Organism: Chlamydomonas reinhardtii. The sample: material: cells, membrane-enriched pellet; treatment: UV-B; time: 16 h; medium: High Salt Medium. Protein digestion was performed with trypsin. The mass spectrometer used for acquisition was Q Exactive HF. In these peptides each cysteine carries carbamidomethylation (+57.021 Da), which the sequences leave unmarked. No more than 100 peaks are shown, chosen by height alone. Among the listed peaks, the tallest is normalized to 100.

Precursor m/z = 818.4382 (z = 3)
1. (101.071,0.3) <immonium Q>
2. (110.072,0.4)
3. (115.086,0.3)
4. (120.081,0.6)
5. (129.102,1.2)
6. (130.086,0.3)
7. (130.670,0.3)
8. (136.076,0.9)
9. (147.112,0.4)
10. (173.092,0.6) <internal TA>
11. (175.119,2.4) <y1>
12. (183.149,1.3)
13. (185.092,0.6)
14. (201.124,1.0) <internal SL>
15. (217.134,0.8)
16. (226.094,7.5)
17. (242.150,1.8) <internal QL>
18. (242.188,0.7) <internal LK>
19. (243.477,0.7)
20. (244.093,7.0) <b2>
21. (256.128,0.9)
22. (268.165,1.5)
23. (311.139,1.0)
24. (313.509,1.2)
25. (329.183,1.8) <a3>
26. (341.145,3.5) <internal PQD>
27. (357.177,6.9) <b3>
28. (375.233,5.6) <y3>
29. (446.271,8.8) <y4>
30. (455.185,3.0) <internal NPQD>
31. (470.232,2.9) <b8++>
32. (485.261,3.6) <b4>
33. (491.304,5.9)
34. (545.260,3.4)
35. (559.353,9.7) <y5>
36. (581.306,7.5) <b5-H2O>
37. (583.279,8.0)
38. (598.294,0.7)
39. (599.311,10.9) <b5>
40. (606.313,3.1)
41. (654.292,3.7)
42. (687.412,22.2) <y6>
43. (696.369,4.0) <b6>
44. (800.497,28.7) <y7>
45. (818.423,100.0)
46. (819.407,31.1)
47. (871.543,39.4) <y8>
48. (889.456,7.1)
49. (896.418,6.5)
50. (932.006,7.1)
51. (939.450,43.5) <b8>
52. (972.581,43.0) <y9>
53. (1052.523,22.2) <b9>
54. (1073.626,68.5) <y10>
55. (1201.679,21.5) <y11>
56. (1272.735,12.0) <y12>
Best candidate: (+27.99)-SQLKNPQDIEAQTTALQIASLR (prob. 0.85)
Modified residues: formylation on the N-terminus | Calculated monoisotopic mass: 2452.2922 Da | Explained intensity: 66% | Bond coverage: 18 of 21 | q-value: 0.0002 | Neutral mass: 2452.293 Da | Stretches of unproven order: S1-Q2, Q7-D8, S20-L21